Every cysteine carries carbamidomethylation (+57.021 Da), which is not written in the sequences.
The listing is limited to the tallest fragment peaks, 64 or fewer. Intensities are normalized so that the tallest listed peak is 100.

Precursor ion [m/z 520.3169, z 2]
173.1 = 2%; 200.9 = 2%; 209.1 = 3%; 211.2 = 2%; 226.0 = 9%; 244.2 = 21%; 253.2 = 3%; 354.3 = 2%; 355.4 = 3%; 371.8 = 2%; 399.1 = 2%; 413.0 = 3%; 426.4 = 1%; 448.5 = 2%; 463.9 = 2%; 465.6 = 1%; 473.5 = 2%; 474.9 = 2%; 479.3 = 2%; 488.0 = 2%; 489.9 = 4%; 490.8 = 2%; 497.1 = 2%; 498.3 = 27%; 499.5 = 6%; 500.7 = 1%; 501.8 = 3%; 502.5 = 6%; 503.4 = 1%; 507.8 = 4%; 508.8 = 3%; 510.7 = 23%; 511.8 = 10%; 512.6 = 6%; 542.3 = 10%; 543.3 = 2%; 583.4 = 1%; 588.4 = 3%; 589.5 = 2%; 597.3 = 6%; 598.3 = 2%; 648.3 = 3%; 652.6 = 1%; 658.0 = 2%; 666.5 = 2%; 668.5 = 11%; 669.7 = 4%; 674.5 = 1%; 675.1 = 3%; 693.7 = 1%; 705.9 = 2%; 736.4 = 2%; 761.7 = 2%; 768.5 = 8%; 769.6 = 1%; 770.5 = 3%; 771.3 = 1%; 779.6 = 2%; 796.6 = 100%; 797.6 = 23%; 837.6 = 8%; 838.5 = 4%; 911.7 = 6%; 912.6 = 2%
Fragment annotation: 244.2 y2 +PK | 542.3 y5 +VAQ | 770.5 y7 +ID | 463.9 y8^2 +R | 498.3 b4 | 597.3 b5 +V | 668.5 b6 +A | 796.6 b7 +Q | 253.2 b2-17 | 768.5 a7 | 499.5 b4 13C | 543.3 y5 13C | 598.3 b5 13C | 669.7 b6 13C | 797.6 b7 13C
Best hit: LRIDVAQPK (prob. 0.99)
PTMs: none
Formula: C46H82N14O13
Calculated monoisotopic mass: 1038.6186 Da
Explained intensity: 59%
Backbone bonds with an ion: 6 of 8
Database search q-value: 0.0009
Observed mass: 1038.619 Da
Order not fixed by the main ion series: I3-D4, P8-K9

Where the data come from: Protease for the digest: trypsin. The technique used to fragment the peptides was CID. The fragment scans are low resolution (about ±0.5 m/z).